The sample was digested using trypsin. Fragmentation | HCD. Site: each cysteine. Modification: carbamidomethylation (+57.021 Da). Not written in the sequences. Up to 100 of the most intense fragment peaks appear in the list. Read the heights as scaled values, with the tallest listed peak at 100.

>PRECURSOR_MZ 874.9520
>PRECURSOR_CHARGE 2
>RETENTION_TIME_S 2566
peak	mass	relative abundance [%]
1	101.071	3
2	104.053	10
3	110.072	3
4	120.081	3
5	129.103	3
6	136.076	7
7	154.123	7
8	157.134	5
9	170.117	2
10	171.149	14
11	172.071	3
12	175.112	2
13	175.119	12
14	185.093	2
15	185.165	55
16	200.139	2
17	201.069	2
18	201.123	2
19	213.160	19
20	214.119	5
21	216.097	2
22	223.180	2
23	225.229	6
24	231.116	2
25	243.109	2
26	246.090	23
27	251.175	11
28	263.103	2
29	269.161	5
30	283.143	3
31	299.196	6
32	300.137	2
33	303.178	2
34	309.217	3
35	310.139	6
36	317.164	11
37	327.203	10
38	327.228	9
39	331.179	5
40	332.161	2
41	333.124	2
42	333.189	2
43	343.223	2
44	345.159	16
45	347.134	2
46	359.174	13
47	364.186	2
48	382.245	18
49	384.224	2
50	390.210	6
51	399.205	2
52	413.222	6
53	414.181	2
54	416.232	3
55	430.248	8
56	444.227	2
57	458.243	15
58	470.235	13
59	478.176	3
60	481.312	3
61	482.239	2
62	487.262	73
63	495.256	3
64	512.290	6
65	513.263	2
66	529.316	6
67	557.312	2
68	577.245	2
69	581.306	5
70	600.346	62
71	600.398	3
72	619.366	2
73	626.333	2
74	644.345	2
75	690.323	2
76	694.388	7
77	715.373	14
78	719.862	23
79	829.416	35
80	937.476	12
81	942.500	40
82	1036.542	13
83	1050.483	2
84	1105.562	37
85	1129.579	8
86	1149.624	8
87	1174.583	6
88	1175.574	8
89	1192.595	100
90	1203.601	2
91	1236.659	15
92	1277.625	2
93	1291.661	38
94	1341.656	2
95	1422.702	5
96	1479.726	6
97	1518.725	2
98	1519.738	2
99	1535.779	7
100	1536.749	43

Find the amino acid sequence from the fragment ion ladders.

Converting the precursor at m/z 874.9520 (2+) to neutral mass gives 1747.889 Da.

Start at 19.018 (water plus a proton) and follow the y series from the C-terminus:
y1 175.119: +156.101 = R
y2 303.178: +128.059 = Q
y3 390.210: +87.032 = S
y4 487.262: +97.052 = P
y5 600.346: +113.084 = L/I
y6 715.373: +115.027 = D
y7 829.416: +114.043 = N
y8 942.500: +113.084 = L/I
y9 1105.562: +163.062 = Y
y10 1192.595: +87.033 = S
y11 1291.661: +99.066 = V
y12 1422.702: +131.041 = M
y13 1479.726: +57.024 = G
y14 1536.749: +57.023 = G
Delta (MH+ - last y): 212.15 = maybe L/I + V; order not shown

b series, read from the N-terminus, beginning at a proton (1.007):
b2 213.160: +212.153 = maybe L/I + V; order not shown
b ion 327.203: +114.043 = a gap consistent with N, or G + G
b ion 458.243: +131.040 = M
b ion 557.312: +99.069 = V
b ion 644.345: +87.033 = S

Together the steps give <212.153>GGMVSYLNDLPSQR, with each open stretch written as its mass. Leu and Ile weigh the same, so both are written L.

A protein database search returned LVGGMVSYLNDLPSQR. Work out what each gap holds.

212.153 Da is LV, whose residues add up to 212.152.
Peptide mass: 1747.893 Da (calculated).

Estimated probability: 99%
Peak labels:
101.071 immonium Q
104.053 immonium M
136.076 immonium Y
175.119 y1
185.093 int(PS)
185.165 a2
213.160 b2
214.119 int(VGG)
216.097 int(SQ)
231.116 int(MV)
246.090 int(GGM)
303.178 y2
327.203 b4
345.159 int(VGGM)
364.186 int(SYL)
390.210 y3
430.248 a5
458.243 b5
470.235 y4-NH3
487.262 y4
529.316 a6
557.312 b6
600.346 y5
626.333 b7-H2O
644.345 b7
715.373 y6
829.416 y7
942.500 y8
1105.562 y9
1174.583 y10-H2O
1175.574 y10-NH3
1192.595 y10
1291.661 y11
1422.702 y12
1479.726 y13
1518.725 y14-H2O
1519.738 y14-H2O isotope
1536.749 y14